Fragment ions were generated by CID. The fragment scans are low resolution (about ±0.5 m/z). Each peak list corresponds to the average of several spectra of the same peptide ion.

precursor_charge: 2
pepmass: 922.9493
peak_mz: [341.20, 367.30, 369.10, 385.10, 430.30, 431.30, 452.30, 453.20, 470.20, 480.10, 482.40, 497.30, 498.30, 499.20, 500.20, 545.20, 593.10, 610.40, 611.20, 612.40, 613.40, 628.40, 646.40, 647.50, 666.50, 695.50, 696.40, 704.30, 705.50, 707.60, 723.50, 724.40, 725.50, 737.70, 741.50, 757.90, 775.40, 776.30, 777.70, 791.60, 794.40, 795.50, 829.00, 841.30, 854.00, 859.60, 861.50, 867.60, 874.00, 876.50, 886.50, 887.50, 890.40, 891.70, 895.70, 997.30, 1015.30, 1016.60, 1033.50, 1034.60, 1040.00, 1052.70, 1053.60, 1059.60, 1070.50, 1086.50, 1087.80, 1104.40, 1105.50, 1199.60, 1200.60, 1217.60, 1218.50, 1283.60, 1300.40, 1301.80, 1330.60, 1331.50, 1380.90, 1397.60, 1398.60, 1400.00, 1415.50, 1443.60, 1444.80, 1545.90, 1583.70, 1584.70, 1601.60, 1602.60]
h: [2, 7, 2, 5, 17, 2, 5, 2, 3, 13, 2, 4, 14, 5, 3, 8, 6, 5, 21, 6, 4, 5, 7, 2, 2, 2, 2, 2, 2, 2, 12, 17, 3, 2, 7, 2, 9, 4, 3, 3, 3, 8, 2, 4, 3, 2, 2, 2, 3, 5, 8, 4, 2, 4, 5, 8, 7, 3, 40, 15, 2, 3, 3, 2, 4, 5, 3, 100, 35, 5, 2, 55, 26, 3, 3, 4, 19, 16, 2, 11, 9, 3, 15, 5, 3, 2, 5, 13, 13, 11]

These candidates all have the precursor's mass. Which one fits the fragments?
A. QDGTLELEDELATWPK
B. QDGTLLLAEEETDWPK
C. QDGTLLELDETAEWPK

Select B (QDGTLLLAEEETDWPK). Matched fragment ions of the b and y series: 8 for A, 16 for B and 8 for C.

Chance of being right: 0.95
Ion assignments: 385.10 is b4-NH3, 430.30 is y3, 431.30 is y3 13C, 497.30 is b5-H2O, 498.30 is b5-NH3, 499.20 is b5-NH3 13C, 545.20 is y4, 610.40 is b6-H2O, 611.20 is b6-NH3, 646.40 is y5, 647.50 is y5 13C, 723.50 is b7-H2O, 724.40 is b7-NH3, 725.50 is b7-NH3 13C, 741.50 is b7, 775.40 is y6, 776.30 is y6 13C, 794.40 is b8-H2O, 795.50 is b8-NH3, 886.50 is y7-H2O, 887.50 is y7-H2O 13C, 1015.30 is y8-H2O, 1033.50 is y8, 1034.60 is y8 13C, 1070.50 is b10, 1086.50 is y9-H2O, 1104.40 is y9, 1105.50 is y9 13C, 1217.60 is y10, 1218.50 is y10 13C, 1283.60 is b12-NH3, 1330.60 is y11, 1331.50 is y11 13C, 1397.60 is b13-H2O, 1415.50 is b13, 1443.60 is y12, 1584.70 is b14-NH3 or y14-NH3, 1601.60 is b14 or y14